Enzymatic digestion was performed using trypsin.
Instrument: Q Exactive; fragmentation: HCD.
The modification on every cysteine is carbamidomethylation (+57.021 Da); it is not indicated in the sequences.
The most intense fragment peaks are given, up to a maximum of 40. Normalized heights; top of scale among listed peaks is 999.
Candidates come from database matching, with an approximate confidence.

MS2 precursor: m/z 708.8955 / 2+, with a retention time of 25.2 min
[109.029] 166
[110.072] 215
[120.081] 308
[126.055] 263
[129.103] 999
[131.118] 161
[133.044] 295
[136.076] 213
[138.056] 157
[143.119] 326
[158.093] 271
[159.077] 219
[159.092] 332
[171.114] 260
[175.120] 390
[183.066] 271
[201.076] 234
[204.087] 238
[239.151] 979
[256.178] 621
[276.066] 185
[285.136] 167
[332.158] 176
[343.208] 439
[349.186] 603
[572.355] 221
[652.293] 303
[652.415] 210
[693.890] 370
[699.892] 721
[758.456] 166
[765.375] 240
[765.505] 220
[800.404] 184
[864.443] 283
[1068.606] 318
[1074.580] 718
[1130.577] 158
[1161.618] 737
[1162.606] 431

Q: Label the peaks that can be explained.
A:
| m/z | ion |
|---|---|
| 175.120 | y1+ |
| 349.186 | y3+ |
| 652.293 | y6+ |
| 765.375 | y7+ |
| 864.443 | y8+ |
| 1074.580 | y10+ |
| 1161.618 | y11+ |
| 256.178 | b2+ |
| 343.208 | b3+ |
| 652.415 | b6+ |
| 765.505 | b7+ |
| 1068.606 | b10+ |
| 158.093 | y1-NH3+ |
| 332.158 | y3-NH3+ |
| 239.151 | b2-NH3+ |
| 699.892 | precursor-H2O++ |

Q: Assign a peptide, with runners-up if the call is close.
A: VRSPIVISSESSR
Probability correct: 99%

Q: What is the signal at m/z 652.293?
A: That's y6+ at m/z 652.293, in other words the last 6 residues (SSESSR), charge 1+.

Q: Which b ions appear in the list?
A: b2, b3, b6, b7 and b10.